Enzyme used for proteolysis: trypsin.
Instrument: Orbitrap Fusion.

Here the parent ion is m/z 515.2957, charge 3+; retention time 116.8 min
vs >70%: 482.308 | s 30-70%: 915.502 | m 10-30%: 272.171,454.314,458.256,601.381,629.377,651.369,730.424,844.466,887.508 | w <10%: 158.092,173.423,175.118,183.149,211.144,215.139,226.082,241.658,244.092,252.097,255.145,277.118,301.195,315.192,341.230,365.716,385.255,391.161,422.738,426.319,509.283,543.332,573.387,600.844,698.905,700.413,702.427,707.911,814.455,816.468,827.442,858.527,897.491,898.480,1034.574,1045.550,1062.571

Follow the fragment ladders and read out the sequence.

The precursor at m/z 515.2957 with charge 3+ has a neutral mass of 1542.865 Da.

y series, reading in from the C-terminus, initial value water plus a proton (19.018):
y1 175.118: +156.100 = R
y2 272.171: +97.053 = P
y3 385.255: +113.084 = L/I
y4 482.308: +97.053 = P
y5 629.377: +147.069 = F
y6 700.413: +71.036 = A
y7 814.455: +114.042 = N
MH+ minus the last y ion: 729.42 = a gap of unknown composition

b series | from N-terminus | start H+ (1.007):
b ion 341.230: +340.223 = a gap of unknown composition
b ion 454.314: +113.084 = L/I
b ion 601.381: +147.067 = F
b ion 730.424: +129.043 = E
b ion 844.466: +114.042 = N
b ion 915.502: +71.036 = A
b ion 1062.571: +147.069 = F

From these steps alone: {340.223}LFENAFPLPR. I and L are not distinguished.

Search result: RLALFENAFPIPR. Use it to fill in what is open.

RLA accounts for the 340.223 gap (calc. 340.222).
Its calculated mass is 1542.867 Da, and the precursor gives 1542.865.

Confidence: 0.99
What each peak is: 158.092 y1-17, 175.118 y1, 183.149 int. PI-28, 211.144 int. PI, 226.082 int. EN-18, 241.658 y4^2+, 244.092 int. EN, 255.145 y2-17, 272.171 y2, 277.118 int. FE, 301.195 b5^2+, 315.192 y5^2+, 341.230 b3, 365.716 b6^2+, 385.255 y3, 391.161 int. FEN, 422.738 b7^2+, 426.319 a4, 454.314 b4, 458.256 b8^2+, 482.308 y4, 573.387 a5, 601.381 b5, 629.377 y5, 700.413 y6, 702.427 a6, 730.424 b6, 814.455 y7, 816.468 a7, 827.442 b7-17, 844.466 b7, 887.508 a8, 897.491 b8-18, 898.480 b8-17, 915.502 b8, 1034.574 a9, 1045.550 b9-17, 1062.571 b9